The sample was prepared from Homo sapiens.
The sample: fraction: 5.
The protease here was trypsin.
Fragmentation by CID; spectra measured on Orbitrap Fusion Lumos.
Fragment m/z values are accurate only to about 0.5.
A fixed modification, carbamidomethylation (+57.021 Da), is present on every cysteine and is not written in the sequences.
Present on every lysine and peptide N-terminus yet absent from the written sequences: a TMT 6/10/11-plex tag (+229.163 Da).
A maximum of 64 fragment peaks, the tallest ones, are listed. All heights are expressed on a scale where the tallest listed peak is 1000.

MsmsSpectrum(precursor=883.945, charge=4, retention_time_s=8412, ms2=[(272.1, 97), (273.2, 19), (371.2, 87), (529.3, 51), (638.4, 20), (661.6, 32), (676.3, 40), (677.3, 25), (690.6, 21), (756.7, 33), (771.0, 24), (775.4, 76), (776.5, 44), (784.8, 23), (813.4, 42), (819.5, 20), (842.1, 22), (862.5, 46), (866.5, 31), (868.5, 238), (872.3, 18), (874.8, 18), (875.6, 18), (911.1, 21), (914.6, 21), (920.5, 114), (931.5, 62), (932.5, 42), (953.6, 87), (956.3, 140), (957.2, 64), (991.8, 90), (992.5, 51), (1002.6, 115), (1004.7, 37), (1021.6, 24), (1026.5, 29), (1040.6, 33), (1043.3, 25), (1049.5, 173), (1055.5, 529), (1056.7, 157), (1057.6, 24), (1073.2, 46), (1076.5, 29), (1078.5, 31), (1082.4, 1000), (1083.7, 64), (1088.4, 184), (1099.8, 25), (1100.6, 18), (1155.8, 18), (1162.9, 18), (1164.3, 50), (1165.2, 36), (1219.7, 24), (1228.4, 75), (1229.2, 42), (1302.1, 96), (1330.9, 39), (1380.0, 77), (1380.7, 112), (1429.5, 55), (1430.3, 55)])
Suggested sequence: MLSELKDEYDDLAESEQFGVVM(+15.99)GTVPR
Estimated confidence: near certain
Formula: C148[13C]8H248N34[15N]2O52S2
Share of listed intensity explained: 23%
Bond coverage: 11 of 26
Precursor neutral mass: 3531.751 Da
Order not shown by the fragments: M1-D10, A13-E16, G19-V20, G23-T24, P26-R27
Assigned peaks: 272.1 y2 | 371.2 y3 | 529.3 y5 | 676.3 y6 | 775.4 y7 | 842.1 b10²⁺ | 868.5 y16²⁺ | 931.5 y9 | 932.5 y9 13C | 956.3 b12²⁺ | 991.8 b13²⁺ or y24³⁺ | 1078.5 y10 | 1164.3 b16²⁺ | 1302.1 b18²⁺